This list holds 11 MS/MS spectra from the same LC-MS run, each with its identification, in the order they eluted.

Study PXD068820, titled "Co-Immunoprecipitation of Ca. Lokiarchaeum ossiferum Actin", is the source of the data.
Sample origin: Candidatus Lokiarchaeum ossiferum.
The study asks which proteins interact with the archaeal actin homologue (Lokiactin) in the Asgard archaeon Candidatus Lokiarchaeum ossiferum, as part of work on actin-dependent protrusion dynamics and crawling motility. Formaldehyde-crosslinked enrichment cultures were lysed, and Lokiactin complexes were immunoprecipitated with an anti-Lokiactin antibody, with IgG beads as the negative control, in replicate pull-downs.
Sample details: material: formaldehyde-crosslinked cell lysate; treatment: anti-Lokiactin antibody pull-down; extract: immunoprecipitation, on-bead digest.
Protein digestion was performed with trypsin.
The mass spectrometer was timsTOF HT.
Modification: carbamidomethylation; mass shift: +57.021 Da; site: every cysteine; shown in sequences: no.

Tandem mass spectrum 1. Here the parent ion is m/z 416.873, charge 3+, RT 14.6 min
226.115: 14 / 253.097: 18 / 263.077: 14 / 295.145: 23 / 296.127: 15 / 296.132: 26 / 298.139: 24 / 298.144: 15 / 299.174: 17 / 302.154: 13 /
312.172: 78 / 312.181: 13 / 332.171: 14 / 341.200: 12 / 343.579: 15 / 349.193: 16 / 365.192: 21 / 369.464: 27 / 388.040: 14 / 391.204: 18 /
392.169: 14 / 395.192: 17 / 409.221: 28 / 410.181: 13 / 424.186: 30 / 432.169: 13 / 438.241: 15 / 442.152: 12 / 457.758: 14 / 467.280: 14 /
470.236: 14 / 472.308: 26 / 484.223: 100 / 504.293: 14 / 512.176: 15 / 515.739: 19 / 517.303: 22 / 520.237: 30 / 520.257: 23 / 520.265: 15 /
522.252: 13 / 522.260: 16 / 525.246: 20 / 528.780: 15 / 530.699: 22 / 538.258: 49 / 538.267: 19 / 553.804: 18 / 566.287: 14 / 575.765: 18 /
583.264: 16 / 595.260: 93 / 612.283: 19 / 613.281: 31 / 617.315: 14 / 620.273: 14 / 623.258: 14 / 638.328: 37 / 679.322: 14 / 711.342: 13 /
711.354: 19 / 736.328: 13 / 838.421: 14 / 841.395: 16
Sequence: GHTIEVQGDHR
P(correct): 99%
Modified residues: none; Molecular formula: C51H81N19O18; Theoretical neutral mass: 1247.6007 Da; Protein's organism: Candidatus Lokiarchaeum
Fragment matches: 484.223 is y4, 595.260 is y5-NH3, 538.258 is b5, 409.221 is b4, 296.132 is b3, 520.257 is b5-H2O, 612.283 is y5, 711.354 is y6, 391.204 is b4-H2O, 312.181 is y2, 410.181 is y3-NH3

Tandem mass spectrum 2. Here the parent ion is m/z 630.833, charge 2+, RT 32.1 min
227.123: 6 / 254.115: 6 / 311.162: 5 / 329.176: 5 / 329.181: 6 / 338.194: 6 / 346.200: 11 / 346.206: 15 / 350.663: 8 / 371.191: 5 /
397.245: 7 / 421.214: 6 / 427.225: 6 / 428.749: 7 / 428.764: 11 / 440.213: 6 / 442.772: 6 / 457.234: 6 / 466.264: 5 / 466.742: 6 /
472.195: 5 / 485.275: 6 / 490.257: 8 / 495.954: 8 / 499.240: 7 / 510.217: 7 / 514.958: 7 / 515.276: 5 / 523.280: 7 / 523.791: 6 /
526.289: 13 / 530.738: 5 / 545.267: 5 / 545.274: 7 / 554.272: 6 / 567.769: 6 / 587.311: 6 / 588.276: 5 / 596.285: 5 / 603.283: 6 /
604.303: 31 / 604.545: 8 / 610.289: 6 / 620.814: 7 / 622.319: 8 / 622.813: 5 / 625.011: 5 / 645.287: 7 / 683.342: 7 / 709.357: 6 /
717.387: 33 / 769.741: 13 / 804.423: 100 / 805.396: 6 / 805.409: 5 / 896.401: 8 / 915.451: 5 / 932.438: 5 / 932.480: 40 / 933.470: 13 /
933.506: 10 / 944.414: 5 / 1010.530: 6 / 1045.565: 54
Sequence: SQLQSINSDLR
P(correct): 99%
Modified residues: none; Molecular formula: C51H89N17O20; Theoretical neutral mass: 1259.6470 Da; Protein's organism: Candidatus Lokiarchaeum
Fragment matches: 804.423 is y7, 1045.565 is y9, 932.480 is y8, 717.387 is y6, 604.303 is y5, 490.257 is y4, 622.319 is parent-NH3(2+), 523.280 is y9(2+), 466.742 is y8(2+), 587.311 is y10(2+), 457.234 is b4, 440.213 is b4-NH3, 329.181 is b3, 915.451 is y8-NH3

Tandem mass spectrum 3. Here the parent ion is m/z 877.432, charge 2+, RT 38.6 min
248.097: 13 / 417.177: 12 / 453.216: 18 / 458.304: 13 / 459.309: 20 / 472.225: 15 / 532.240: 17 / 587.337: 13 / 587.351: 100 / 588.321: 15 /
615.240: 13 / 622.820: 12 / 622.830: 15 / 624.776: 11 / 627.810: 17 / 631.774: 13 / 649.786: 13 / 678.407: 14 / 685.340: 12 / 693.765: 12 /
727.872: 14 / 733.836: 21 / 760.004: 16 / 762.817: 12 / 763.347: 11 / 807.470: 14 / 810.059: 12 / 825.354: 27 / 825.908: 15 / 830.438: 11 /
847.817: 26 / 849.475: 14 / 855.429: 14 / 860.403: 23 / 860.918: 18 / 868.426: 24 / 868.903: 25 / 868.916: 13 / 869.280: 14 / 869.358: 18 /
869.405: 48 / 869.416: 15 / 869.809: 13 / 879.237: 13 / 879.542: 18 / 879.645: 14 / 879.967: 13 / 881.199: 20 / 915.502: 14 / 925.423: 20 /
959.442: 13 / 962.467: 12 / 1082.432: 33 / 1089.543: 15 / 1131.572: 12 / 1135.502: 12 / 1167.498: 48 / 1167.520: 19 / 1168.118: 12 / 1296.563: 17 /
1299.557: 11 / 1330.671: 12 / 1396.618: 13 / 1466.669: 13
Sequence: FNFTREEQDEVALR
P(correct): 90%
Modified residues: none; Molecular formula: C76H116N22O26; Theoretical neutral mass: 1752.8431 Da; Protein's organism: Candidatus Lokiarchaeum
Fragment matches: 587.351 is y5, 1167.498 is b9, 868.426 is parent-H2O(2+), 733.836 is b12(2+), 1296.563 is b10, 458.304 is y4, 868.916 is parent-NH3(2+), 1466.669 is b12, 622.820 is y10(2+), 685.340 is y6-NH3, 830.438 is y7

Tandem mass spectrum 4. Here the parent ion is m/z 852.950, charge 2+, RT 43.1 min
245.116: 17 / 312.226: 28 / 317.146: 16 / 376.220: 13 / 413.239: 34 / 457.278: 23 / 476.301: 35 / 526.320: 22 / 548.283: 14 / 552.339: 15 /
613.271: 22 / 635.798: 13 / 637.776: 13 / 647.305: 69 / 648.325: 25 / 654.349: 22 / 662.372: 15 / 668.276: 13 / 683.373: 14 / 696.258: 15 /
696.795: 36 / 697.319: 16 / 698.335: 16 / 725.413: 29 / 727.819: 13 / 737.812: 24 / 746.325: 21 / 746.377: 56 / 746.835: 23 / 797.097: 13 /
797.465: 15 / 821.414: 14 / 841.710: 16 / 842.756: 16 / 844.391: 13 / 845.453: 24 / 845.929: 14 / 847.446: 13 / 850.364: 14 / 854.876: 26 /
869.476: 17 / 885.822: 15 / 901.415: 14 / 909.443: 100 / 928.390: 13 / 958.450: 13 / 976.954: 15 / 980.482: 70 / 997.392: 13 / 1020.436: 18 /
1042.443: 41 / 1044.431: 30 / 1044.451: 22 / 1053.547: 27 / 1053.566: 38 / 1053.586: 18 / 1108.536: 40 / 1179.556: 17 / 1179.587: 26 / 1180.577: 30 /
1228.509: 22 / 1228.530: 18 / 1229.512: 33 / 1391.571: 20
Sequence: LVEALAQAYVGESQAR
P(correct): 90%
Modified residues: none; Molecular formula: C74H121N21O25; Theoretical neutral mass: 1703.8842 Da; Protein's organism: Candidatus Lokiarchaeum
Fragment matches: 909.443 is y8, 980.482 is y9, 647.305 is y6, 746.377 is y7, 1108.536 is y10, 413.239 is b4, 725.413 is b7, 1179.587 is y11, 526.320 is b5

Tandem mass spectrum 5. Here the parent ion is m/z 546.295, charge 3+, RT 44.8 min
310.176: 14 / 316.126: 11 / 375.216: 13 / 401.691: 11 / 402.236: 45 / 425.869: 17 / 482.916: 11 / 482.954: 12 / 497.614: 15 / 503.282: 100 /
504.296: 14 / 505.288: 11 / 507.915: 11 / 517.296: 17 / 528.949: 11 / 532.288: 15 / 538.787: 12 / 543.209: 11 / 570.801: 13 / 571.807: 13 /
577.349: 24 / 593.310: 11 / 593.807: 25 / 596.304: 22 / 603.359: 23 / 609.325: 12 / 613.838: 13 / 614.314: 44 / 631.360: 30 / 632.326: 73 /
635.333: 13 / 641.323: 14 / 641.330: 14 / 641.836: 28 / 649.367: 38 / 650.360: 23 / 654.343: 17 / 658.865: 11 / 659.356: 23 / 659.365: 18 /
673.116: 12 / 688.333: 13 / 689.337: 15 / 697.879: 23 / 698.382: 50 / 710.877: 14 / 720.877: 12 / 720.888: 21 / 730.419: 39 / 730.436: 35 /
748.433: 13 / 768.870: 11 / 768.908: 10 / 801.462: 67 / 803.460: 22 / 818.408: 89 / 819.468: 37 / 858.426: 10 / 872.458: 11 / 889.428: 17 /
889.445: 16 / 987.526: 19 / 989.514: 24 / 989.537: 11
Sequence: ELLGHVVAWETPTGK
P(correct): 99%
Modified residues: none; Molecular formula: C75H117N19O22; Theoretical neutral mass: 1635.8621 Da; Protein's organism: Candidatus Lokiarchaeum
Fragment matches: 503.282 is y5, 818.408 is y7, 632.326 is y6, 801.462 is b8-H2O, 402.236 is y4, 614.314 is y6-H2O, 730.419 is b7-H2O, 649.367 is b6, 819.468 is b8, 631.360 is b6-H2O, 697.879 is y13(2+), 987.526 is b9-H2O, 889.445 is y8, 532.288 is b5-H2O, 641.330 is y12(2+), 748.433 is b7, 609.325 is b11-H2O(2+)

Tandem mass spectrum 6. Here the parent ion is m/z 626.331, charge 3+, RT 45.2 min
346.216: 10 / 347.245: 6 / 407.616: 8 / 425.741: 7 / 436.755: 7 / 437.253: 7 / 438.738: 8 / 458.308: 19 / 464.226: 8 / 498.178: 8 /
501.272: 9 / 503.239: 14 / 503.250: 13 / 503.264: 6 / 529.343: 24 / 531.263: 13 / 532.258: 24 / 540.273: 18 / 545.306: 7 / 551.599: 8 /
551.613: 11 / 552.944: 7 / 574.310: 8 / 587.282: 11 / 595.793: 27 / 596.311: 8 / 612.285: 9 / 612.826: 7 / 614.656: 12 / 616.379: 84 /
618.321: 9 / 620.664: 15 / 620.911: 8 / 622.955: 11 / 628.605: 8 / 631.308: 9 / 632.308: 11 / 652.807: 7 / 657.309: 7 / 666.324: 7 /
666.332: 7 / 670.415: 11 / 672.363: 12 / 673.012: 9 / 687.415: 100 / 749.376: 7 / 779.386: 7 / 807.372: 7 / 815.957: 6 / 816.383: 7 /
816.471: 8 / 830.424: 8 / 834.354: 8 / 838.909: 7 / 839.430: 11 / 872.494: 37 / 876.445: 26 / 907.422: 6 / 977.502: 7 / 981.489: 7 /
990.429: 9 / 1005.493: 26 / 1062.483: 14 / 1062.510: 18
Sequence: VTDKVEGFEGQASALLGR
P(correct): 90%
Modified residues: none; Molecular formula: C81H133N23O28; Theoretical neutral mass: 1875.9690 Da; Protein's organism: Candidatus Lokiarchaeum
Fragment matches: 687.415 is y7, 616.379 is y6, 872.494 is y9, 595.793 is b11(2+), 876.445 is b8, 1005.493 is b9, 529.343 is y5, 458.308 is y4, 1062.510 is b10, 620.664 is parent-NH3(3+), 503.250 is b9(2+), 672.363 is b6, 587.282 is b11-NH3(2+), 501.272 is y10(2+), 631.308 is b12(2+), 830.424 is y16-NH3(2+), 437.253 is y9(2+) 13C, 436.755 is y9(2+)

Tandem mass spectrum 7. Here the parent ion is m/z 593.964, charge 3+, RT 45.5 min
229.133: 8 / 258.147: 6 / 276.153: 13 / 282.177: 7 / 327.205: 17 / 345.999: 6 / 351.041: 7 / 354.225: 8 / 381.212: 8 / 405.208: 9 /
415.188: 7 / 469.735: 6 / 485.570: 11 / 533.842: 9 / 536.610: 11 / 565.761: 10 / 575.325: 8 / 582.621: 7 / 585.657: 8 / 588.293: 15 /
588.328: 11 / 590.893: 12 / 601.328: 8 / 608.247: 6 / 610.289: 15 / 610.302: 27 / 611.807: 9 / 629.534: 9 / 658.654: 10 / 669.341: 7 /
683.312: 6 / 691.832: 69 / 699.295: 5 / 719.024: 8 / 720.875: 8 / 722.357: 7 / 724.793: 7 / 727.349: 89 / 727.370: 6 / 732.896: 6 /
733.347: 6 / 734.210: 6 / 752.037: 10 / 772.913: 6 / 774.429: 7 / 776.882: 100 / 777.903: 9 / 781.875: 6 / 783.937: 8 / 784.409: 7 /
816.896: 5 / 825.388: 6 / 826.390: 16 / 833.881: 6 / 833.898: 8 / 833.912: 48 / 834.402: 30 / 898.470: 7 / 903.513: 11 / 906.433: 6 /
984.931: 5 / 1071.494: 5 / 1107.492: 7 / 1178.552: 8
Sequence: LNVAYNCIDRWVEK
P(correct): 90%
Modified residues: only the fixed ones; Molecular formula: C79H122N22O23S; Theoretical neutral mass: 1778.8774 Da; Protein's organism: Candidatus Lokiarchaeum
Fragment matches: 776.882 is y12(2+), 727.349 is y11(2+), 691.832 is y10(2+), 610.302 is b10(2+), 327.205 is b3, 588.293 is parent-NH3(3+), 276.153 is y2, 381.212 is b4-NH3, 833.898 is y13(2+), 825.388 is y13-NH3(2+), 683.312 is y10-NH3(2+), 258.147 is y2-H2O

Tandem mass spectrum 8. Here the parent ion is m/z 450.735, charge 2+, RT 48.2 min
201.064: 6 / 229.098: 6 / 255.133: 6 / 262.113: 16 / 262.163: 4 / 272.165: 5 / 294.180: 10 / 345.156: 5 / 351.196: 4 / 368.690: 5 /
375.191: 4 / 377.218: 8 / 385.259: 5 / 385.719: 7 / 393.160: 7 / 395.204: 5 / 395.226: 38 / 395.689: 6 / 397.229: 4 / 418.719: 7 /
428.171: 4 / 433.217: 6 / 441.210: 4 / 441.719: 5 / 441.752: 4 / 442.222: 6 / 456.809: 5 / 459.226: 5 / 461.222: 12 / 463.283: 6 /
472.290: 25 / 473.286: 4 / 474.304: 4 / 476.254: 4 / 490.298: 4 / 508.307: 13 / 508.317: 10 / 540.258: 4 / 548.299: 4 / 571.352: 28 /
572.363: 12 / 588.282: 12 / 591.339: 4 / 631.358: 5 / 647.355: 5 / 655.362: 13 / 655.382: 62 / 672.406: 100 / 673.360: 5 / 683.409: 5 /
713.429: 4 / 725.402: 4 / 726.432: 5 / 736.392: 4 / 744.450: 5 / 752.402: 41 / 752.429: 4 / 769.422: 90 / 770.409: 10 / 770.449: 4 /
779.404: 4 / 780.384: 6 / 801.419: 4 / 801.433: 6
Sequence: MNFLTFK
P(correct): 98%
Modified residues: none; Molecular formula: C43H65N9O10S; Theoretical neutral mass: 899.4575 Da; Protein's organism: Candidatus Lokiarchaeum
Fragment matches: 769.422 is y6, 655.382 is y5, 752.402 is y6-NH3, 395.226 is y3, 294.180 is y2, 508.317 is y4, 377.218 is y3-H2O, 393.160 is b3, 442.222 is parent-NH3(2+), 490.298 is y4-H2O

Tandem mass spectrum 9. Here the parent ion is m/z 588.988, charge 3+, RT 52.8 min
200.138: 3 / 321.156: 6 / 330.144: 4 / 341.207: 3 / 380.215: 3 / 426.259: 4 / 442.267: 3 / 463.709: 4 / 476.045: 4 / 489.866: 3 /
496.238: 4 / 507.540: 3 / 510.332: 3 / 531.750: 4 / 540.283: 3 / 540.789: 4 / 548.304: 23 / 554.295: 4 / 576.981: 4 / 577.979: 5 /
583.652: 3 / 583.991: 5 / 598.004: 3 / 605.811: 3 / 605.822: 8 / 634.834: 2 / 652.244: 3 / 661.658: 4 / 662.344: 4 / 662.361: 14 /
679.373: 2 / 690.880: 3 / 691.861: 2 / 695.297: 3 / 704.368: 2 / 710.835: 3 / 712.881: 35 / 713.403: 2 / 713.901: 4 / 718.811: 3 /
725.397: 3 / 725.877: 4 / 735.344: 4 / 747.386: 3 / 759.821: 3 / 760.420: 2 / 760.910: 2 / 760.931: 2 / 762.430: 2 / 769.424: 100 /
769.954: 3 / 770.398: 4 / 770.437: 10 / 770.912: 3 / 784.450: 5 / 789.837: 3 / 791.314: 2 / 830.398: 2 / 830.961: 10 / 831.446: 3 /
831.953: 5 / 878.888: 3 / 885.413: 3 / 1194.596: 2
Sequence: NILTIDPYRDIIYR
P(correct): 90%
Modified residues: none; Molecular formula: C81H129N21O23; Theoretical neutral mass: 1763.9570 Da; Protein's organism: Candidatus Lokiarchaeum
Fragment matches: 769.424 is y12(2+), 712.881 is y11(2+), 548.304 is y8(2+), 662.361 is y10(2+), 321.156 is y2-NH3, 662.344 is y5-NH3, 605.811 is y9(2+), 200.138 is a2, 442.267 is b4, 760.910 is y12-NH3(2+), 679.373 is y5, 760.420 is y12-H2O(2+), 704.368 is y11-NH3(2+)

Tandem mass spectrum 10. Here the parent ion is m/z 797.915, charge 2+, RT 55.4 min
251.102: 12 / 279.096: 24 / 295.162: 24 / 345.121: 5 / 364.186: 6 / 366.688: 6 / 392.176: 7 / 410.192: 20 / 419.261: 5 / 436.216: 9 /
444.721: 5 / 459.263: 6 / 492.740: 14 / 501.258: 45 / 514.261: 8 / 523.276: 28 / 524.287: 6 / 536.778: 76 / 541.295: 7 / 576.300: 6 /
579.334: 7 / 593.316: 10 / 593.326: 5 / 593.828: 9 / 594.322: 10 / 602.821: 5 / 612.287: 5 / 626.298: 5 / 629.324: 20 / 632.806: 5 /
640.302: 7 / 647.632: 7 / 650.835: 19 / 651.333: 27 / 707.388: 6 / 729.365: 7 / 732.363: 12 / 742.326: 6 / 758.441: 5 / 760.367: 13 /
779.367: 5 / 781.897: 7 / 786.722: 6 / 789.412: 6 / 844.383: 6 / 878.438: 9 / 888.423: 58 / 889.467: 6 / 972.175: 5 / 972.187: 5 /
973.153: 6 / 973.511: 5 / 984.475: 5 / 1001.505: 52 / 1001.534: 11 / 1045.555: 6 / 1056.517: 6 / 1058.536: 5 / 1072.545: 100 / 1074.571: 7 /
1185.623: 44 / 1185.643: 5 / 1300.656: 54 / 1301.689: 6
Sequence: KISQGDMQLAIDYL
P(correct): 99%
Modified residues: none; Molecular formula: C70H115N17O23S; Theoretical neutral mass: 1593.8072 Da
Fragment matches: 1072.545 is b10, 536.778 is b10(2+), 888.423 is b8, 1300.656 is b12, 1001.505 is b9, 501.258 is b9(2+), 1185.623 is b11, 523.276 is y4, 651.333 is b12(2+) 13C, 279.096 is int. DY, 295.162 is y2, 410.192 is y3, 629.324 is b6, 650.835 is b12(2+), 492.740 is b9-NH3(2+), 760.367 is b7, 251.102 is int. DY-CO, 732.363 is b13(2+), 594.322 is y5, 593.316 is b11(2+), 392.176 is y3-H2O, 576.300 is y5-H2O, 707.388 is y6, 984.475 is b9-NH3, 973.511 is a9, 444.721 is b8(2+)

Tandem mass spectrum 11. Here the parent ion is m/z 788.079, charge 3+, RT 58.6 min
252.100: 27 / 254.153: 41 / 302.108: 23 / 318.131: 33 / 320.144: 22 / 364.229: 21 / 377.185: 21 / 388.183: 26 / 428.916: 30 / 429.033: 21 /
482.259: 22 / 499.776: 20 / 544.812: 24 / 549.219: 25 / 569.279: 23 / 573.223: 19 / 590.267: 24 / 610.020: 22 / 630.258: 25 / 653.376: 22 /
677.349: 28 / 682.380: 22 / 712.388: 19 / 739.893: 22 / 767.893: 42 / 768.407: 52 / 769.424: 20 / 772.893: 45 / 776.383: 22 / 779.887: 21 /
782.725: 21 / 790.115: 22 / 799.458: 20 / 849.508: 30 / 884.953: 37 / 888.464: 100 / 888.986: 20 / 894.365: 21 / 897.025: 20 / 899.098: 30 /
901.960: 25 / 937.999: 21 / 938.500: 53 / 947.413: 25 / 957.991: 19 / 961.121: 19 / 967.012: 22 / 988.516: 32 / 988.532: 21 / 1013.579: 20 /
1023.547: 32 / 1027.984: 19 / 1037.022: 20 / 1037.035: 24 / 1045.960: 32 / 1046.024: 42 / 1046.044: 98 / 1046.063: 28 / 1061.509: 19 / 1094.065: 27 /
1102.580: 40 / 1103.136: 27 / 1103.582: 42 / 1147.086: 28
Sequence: ASIDTVGALGDHNVYLLYEIAK
P(correct): 90%
Modified residues: none; Molecular formula: C107H168N26O34; Theoretical neutral mass: 2361.2216 Da; Protein's organism: Candidatus Lokiarchaeum
Fragment matches: 888.464 is y16(2+), 1046.044 is y19(2+), 767.893 is y13(2+), 254.153 is b3-H2O, 1102.580 is y20(2+), 849.508 is y7, 1094.065 is y20-NH3(2+), 1037.035 is y19-H2O(2+), 569.279 is b12(2+), 937.999 is y17(2+), 988.532 is y18(2+)